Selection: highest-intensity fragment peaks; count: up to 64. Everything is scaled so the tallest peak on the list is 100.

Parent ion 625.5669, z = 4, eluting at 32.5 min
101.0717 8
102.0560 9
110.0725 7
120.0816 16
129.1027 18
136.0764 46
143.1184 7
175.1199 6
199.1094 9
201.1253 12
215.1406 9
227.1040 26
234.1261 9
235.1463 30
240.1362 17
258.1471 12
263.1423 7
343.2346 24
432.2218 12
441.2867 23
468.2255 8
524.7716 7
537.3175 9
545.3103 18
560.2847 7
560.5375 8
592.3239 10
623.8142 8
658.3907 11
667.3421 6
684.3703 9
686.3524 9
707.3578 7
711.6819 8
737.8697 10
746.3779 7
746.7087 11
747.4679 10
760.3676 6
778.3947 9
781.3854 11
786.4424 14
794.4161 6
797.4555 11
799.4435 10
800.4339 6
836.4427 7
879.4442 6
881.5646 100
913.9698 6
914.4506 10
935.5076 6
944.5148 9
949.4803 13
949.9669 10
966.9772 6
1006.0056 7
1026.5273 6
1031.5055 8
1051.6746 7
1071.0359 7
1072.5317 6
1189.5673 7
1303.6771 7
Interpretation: VYPEIAANAMHLYFTADETSKK
Estimated probability: 0.90
Competing matches: none in contention
PTMs: none
Mass error: +9.3 ppm
Matched intensity: 26%
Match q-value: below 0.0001
Source protein: Protein FixC (DEACI_2543, A0A8S0VXG4)
Protein positions: 378-399
Protein's organism: Acididesulfobacillus acetoxydans
Fragment annotation:
y5 592.32
y6 707.36
y7 778.39
y8 879.44
y9 1026.53
y10 1189.57
y18²⁺ 1006.01
y20³⁺ 746.38
b2 263.14
y1-H2O 129.10
a2 235.15
imm. E 102.06
imm. H 110.07
imm. F 120.08
imm. Y 136.08
y20³⁺ M+1 746.71

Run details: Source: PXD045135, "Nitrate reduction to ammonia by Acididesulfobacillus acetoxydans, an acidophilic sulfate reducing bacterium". Species of origin: Acididesulfobacillus acetoxydans. Conditions of this sample: strain: DSM 29876; material: cells; medium: anoxic basal medium with glycerol and yeast extract; time: mid-exponential phase; treatment: nitrate as electron acceptor (20 mM nitrate). Peptides were generated by digestion with trypsin. Fragmentation: HCD; instrument: Orbitrap Exploris 480.